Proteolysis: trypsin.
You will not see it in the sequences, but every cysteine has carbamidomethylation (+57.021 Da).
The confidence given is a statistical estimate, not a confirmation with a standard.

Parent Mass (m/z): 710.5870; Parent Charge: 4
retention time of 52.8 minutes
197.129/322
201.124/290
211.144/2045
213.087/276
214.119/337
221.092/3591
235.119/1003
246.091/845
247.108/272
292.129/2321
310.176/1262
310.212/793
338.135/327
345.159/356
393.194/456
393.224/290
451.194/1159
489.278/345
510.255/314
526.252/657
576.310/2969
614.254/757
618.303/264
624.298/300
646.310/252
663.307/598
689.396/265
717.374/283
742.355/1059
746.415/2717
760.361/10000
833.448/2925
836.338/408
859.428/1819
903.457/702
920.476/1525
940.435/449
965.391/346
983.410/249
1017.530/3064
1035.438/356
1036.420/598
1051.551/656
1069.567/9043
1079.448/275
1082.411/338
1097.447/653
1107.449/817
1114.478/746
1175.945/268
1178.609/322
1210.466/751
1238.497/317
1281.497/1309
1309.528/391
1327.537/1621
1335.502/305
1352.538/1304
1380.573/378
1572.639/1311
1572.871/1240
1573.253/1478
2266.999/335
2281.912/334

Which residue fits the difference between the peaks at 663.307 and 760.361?
gap=97.054; residue=proline (P); residue mass=97.053

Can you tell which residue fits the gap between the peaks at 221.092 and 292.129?
It works out to 71.037, which fits alanine (A) (residue mass 71.037).

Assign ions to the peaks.
y_2 +YK	310.176
y_4 +TD	526.252
y_5 +H	663.307
y_6 +P	760.361
y_7 +V	859.428
y_9 +PI	1069.567
b_2 +GY	221.092
b_3 +A	292.129
b_9	1035.438
b_11 +YE	1327.537
b_13 +MN	1572.639
y_6-H2O	742.355
y_9-H2O	1051.551
y_10-NH3^2+	576.310
b_4-H2O	345.159
b_11-H2O	1309.528
int(VP)	197.129
int(PI)	211.144
int(NV)	214.119
int(PH)	235.119
int(MN)	246.091
int(VPI)	310.212
int(PHTD)	451.194
int(PHTDY)	614.254

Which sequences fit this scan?
- GYAAEEEREYEMNVVPIVPHTDYK (0.99)

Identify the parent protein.
Nesprin-1 (A0A5K4FED1), residues 2139 to 2162 (not unique: other genes encoding it, 2).